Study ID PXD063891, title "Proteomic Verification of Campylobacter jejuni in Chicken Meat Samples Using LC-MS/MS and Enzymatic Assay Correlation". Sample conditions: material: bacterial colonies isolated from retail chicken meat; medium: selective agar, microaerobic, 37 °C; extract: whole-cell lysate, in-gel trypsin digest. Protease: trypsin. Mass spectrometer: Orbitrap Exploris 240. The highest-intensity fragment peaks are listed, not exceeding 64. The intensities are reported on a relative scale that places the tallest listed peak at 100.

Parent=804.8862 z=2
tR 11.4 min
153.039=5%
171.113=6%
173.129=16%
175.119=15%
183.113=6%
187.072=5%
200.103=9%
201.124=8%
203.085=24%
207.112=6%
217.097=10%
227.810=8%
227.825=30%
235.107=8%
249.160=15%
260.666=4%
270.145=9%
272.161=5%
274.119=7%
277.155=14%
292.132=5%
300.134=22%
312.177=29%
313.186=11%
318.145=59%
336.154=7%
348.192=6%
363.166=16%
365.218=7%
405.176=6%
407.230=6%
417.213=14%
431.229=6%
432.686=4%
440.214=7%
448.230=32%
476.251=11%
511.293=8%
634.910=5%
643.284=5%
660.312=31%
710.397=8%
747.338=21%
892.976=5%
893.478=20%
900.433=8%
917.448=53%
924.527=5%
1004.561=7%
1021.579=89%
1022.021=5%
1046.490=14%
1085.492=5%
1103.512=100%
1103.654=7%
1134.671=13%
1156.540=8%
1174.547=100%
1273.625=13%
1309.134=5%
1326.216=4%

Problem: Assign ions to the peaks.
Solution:
1174.547	y11
1103.512	y10
318.145	b3-H2O
917.448	y8
448.230	y3
660.312	y5
747.338	y6
173.129	int(TV-CO)
175.119	y1
417.213	b4-H2O
1046.490	y9
1273.625	y12
217.097	b2-H2O
1156.540	y11-H2O
235.107	b2
201.124	int(TV)
274.119	int(SW)
336.154	b3
207.112	a2
183.113	int(TV-H2O)
171.113	int(VA)
272.161	int(TVA)
1085.492	y10-H2O
643.284	y5-NH3
187.072	int(GE)

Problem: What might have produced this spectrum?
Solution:
  FSTVAGELGSPDSWR, 0.99

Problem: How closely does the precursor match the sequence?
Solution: Compared with the calculated m/z (804.8863), the error amounts to -0.1 ppm.

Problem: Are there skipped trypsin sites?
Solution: Missed cleavages: none.